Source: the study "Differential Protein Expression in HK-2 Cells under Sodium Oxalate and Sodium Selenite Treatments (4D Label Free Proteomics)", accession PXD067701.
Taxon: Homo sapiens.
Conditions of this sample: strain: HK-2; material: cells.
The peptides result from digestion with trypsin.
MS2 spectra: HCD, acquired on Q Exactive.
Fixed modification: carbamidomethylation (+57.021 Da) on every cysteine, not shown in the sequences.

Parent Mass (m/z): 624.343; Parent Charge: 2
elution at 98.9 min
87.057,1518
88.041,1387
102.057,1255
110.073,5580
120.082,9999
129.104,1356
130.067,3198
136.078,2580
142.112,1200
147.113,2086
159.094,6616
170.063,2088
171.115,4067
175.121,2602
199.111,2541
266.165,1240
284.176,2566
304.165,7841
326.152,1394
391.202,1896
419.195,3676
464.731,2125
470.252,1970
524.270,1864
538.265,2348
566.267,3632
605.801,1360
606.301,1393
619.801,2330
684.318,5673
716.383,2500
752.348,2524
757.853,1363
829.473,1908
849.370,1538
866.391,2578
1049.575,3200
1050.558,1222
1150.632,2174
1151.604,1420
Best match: PTGYLFVWHK [99%]
Molecular formula: C63H86N14O13
Theoretical neutral mass: 1246.6499 Da
Share of listed intensity explained: 51%
Species: Homo sapiens
Order not fixed by the main ion series: G3-Y4, F6-V7
Matched peaks:
| m/z | ion |
|---|---|
| 110.073 | immonium H |
| 120.082 | immonium F |
| 129.104 | y1-H2O |
| 136.078 | immonium Y |
| 147.113 | y1 |
| 159.094 | immonium W |
| 171.115 | a2 |
| 199.111 | b2 |
| 266.165 | y2-H2O |
| 284.176 | y2 |
| 391.202 | a4 |
| 419.195 | b4 |
| 470.252 | y3 |
| 716.383 | y5 |
| 829.473 | y6 |
| 1049.575 | y8 |
| 1150.632 | y9 |